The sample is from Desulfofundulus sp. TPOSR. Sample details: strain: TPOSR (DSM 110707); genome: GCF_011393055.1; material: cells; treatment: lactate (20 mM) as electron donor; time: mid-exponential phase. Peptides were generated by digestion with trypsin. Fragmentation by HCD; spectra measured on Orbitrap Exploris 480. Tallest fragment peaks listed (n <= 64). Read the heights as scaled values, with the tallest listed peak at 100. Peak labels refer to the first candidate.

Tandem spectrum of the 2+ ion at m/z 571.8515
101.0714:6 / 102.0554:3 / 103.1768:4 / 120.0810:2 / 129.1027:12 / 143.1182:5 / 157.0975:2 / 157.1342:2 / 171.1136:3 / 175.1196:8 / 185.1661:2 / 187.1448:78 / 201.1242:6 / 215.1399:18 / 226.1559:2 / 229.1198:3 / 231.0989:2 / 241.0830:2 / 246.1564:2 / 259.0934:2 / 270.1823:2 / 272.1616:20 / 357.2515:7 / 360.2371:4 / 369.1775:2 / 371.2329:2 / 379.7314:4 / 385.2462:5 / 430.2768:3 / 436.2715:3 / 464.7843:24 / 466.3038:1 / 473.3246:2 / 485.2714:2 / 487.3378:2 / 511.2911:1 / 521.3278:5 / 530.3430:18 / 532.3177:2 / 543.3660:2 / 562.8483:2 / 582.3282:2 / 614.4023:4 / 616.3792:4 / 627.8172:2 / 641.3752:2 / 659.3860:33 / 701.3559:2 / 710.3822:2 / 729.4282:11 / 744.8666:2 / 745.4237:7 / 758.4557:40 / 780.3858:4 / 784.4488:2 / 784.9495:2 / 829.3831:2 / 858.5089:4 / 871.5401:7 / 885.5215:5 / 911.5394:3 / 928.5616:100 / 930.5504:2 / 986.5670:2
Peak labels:
175.1196,y1 +R
360.2371,y3 +GK
473.3246,y4 +L
530.3430,y5 +G
659.3860,y6 +E
758.4557,y7 +V
379.7314,y7²⁺
871.5401,y8 +L
436.2715,y8²⁺
928.5616,y9 +G
464.7843,y9²⁺
521.3278,y10²⁺ +I
215.1399,b2 +TI
272.1616,b3 +G
385.2462,b4 +L
641.3752,y6-H2O
911.5394,y9-NH3
466.3038,b5-H2O
187.1448,a2
357.2515,a4
562.8483,prec-H2O²⁺
143.1182,int(IG-CO)
171.1136,int(IG)
201.1242,int(VE-CO)
229.1198,int(VE)
270.1823,int(GLV)
102.0554,immonium E
Potential peptides:
  TIGLVEGLGKR (confidence 0.99)
Modifications: none | Measured neutral mass: 1141.688 Da